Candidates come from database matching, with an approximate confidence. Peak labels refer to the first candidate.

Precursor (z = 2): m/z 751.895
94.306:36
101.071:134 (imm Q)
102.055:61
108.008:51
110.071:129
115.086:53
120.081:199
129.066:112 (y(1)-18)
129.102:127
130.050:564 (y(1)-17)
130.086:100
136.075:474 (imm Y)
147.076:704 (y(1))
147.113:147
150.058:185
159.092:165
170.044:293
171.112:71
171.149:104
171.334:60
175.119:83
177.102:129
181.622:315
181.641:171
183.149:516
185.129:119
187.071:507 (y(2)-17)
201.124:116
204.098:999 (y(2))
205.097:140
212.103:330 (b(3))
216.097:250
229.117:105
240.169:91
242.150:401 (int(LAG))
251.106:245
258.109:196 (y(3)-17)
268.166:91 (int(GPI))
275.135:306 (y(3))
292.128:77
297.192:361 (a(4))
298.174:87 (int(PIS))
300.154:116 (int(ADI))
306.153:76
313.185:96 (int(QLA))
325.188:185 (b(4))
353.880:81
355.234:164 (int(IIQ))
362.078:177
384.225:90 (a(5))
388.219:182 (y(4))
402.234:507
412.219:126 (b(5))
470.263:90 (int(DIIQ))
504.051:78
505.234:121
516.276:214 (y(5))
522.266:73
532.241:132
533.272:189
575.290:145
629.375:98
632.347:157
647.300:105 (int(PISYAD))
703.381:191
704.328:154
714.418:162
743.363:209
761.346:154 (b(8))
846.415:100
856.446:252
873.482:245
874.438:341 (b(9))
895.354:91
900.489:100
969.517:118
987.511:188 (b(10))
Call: GGPISYADIIQLAGQ - almost certain
Mods: none
Share of listed intensity explained: 49%
Bonds covered: 10 of 14
Peptide ends: one end was not made by the enzyme
Order taken from the database: G1-P3, Y6-D8

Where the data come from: Material from Arabidopsis thaliana was analysed. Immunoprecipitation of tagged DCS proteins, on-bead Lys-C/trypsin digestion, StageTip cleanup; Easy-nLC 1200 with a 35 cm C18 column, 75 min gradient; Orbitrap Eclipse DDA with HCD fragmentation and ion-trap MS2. The sample: genotype: DCS2 overexpression (YFP tag); treatment: immunoprecipitation bait DCS2 (YFP tag). Proteolytic enzyme: trypsin. For these spectra the fragmentation method was HCD.